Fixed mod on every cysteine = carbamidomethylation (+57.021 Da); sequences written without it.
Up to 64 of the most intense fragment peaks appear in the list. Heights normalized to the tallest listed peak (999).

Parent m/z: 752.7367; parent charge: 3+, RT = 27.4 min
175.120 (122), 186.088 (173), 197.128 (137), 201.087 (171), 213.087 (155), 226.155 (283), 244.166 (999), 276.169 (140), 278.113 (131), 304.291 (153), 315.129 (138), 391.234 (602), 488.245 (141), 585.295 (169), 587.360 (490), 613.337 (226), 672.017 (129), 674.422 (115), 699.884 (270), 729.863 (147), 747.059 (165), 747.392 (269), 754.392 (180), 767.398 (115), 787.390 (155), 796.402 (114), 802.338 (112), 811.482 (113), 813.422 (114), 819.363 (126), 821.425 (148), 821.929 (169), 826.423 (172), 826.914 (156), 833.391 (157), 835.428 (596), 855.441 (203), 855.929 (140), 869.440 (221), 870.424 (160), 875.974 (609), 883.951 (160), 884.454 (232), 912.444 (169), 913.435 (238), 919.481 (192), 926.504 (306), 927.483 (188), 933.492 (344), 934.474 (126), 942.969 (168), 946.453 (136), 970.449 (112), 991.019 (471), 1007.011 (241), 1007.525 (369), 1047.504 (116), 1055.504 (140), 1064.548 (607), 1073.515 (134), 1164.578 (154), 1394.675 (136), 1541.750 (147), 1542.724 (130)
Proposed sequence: KFETPTQRPFQATHPVFPK
Confidence: 90%
Modified residues: none
Theoretical neutral mass: 2255.1851 Da
Precursor mass error: +1.4 ppm
Neutral mass: 2255.188 Da
Matched peaks: y2 = 244.166, y15++ = 875.974, y18++ = 1064.548, y3 = 391.234, b14++ = 835.428, y5 = 587.360, y17++ = 991.019, y9-NH3 = 1007.525, b16++ = 933.492, y16++ = 926.504, y2-H2O = 226.155, precursor-NH3+++ isotope = 747.392, b17++ = 1007.011, b15++ isotope = 884.454, b14-H2O++ = 826.423, b5-H2O = 585.295, precursor-NH3+++ = 747.059, b15++ = 883.951, b14-NH3++ = 826.914, b4-H2O = 488.245, b2 = 276.169, int(PV) = 197.128

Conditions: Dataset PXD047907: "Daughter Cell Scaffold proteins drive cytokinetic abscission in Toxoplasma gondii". Sample: Toxoplasma gondii GT1. Sample details: material: tachyzoites. The peptides result from digestion with trypsin. Instrument = Q Exactive.